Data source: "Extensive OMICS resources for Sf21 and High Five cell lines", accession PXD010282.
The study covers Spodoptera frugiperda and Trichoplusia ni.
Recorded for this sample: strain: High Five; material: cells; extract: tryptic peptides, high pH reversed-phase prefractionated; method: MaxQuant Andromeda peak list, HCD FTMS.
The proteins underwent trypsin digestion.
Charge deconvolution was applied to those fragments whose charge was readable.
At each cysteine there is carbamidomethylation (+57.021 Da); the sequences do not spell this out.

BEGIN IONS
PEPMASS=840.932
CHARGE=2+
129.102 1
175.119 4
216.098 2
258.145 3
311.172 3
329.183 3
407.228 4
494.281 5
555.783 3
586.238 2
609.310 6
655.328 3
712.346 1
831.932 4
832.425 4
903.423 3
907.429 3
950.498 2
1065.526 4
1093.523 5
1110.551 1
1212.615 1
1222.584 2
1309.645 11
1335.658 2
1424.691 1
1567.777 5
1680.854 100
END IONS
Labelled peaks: 175.119 is y1 +R, 494.281 is y3 +YR, 609.310 is y4 +D, 1110.551 is y9, 555.783 is y9 2+, 1567.777 is y13, 329.183 is b3 +LSQ, 907.429 is y7-NH3, 1093.523 is y9-NH3, 1222.584 is y10-NH3, 1335.658 is y11-NH3, 311.172 is b3-H2O, 831.932 is prec-H2O 2+, 832.425 is prec-NH3 2+, 1680.854 is prec
Peptide call: LSQLESVTVDDYRR
Estimated probability: 0.90
PTMs: none | Backbone bonds with an ion: 6 of 13 | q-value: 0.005 | From protein: Vacuolar protein sorting-associated protein 35 (LOC113494390, A0A7E5VJJ9) | Organism: Trichoplusia ni | Observed mass: 1679.849 Da | Order taken from the database: S2-Q3, L4-E5, S6-D10, Y12-R13